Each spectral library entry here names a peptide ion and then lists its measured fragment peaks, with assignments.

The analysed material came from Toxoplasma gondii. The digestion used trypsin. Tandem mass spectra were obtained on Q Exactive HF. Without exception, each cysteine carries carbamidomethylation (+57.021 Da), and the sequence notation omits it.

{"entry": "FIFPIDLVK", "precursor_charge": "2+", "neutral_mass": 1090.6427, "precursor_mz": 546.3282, "mz_values": [86.097,102.091,109.816,120.081,129.102,147.113,183.150,212.103,233.165,244.165,245.126,246.181,261.160,271.235,275.855,304.048,304.176,310.664,326.170,342.718,343.213,411.258,416.251,439.255,455.577,463.999,473.236,474.291,538.314,558.324,586.321,587.381,657.396,684.429,685.410,720.008,771.682,831.341,831.497,881.558], "intensity_values": [387,197,43,752,42,63,42,112,999,136,37,78,305,36,40,180,46,40,185,185,40,110,59,223,40,37,59,103,75,77,113,82,59,492,135,54,43,45,401,42], "assignment": ["imm L/I","","","imm F","y1-H2O","y1","","","a2","","int(FP)","y2","b2","","","","","","int(PID)","y6++","","","y7++","int(PIDL)","","","int(FPID)","y4","","","","y5","","y6","","","","","y7",""]}
Confidence: 0.99

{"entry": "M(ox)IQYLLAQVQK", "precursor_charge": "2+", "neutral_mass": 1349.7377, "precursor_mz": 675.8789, "mz_values": [101.071,110.072,120.082,130.066,136.076,147.076,147.113,155.977,169.134,188.108,209.010,210.448,210.472,219.149,233.132,240.134,247.143,249.160,252.111,261.126,275.172,297.982,304.065,325.185,329.161,359.082,374.241,386.843,389.186,485.275,510.705,573.335,686.419,687.401,799.505,962.570,1073.590,1090.629], "intensity_values": [190,164,244,318,206,147,181,114,324,121,106,849,512,241,999,131,147,203,287,340,150,115,205,148,117,215,166,123,408,125,245,320,346,121,252,342,180,371], "assignment": ["imm Q","","","","imm Y","","y1","","","","","","","","a2","","","","","b2","y2","","","b3-CH4SO","","","y3","","b3","y4-NH3","","y5","y6","","y7","y8","y9-NH3","y9"]}
Confidence: 0.99